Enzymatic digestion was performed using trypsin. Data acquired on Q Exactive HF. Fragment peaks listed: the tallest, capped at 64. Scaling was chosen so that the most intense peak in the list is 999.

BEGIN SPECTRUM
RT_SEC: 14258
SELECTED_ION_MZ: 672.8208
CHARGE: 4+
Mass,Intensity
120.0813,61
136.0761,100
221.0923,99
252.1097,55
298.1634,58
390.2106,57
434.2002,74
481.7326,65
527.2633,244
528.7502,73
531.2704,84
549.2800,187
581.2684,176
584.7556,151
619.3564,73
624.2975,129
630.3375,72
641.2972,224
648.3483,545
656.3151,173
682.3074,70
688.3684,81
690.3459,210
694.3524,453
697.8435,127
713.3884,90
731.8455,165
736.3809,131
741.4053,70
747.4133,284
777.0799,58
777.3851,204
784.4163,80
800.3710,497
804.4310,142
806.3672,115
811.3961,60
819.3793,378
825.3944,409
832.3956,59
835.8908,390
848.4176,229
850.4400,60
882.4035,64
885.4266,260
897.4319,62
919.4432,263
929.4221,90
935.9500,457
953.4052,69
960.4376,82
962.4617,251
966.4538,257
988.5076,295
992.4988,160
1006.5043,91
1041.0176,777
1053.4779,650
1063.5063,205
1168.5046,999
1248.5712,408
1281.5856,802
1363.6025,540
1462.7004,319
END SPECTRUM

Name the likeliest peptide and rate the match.
NHPSLVVGDSAGC(+57.02)IIDSFYEHASGR (confidence 99%)

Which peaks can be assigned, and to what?
* 1168.5046 = y10
* 1281.5856 = y11
* 1053.4779 = y9
* 648.3483 = b6
* 1248.5712 = b24-H2O^2
* 819.3793 = y7
* 747.4133 = b7
* 966.4538 = y8
* 527.2633 = y5
* 641.2972 = y11^2
* 549.2800 = b5
* 656.3151 = y6
* 584.7556 = y10^2
* 804.4310 = b8
* 697.8435 = y12^2
* 806.3672 = y14^2
* 136.0761 = immonium Y
* 1006.5043 = b10
* 531.2704 = b5-H2O
* 630.3375 = b6-H2O
* 120.0813 = immonium F
* 390.2106 = y4
* 252.1097 = b2